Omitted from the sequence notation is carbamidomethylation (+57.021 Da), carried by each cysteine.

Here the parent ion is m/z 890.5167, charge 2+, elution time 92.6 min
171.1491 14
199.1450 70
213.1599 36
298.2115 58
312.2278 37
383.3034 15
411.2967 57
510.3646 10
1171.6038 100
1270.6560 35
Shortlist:
#1 VVVLVVPTNEELEIAR (confidence 0.90)
Chemical formula: C80H138N20O25 | Calculated monoisotopic mass: 1779.0142 Da | Precursor mass error: +2.6 ppm | Share of listed intensity explained: 100% | Cleavages seen: 5 of 15 | Measured neutral mass: 1779.019 Da
Peak identities:
171.1491 a2
199.1450 b2
213.1599 int(VL)
298.2115 b3
312.2278 int(VVL)
383.3034 a4
411.2967 b4
510.3646 b5
1171.6038 y10
1270.6560 y11

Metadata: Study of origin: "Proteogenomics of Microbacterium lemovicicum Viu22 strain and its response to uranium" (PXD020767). The sample was obtained from Microbacterium sp. LEw-1055. The digest was prepared with trypsin. Instrument used: Q Exactive HF.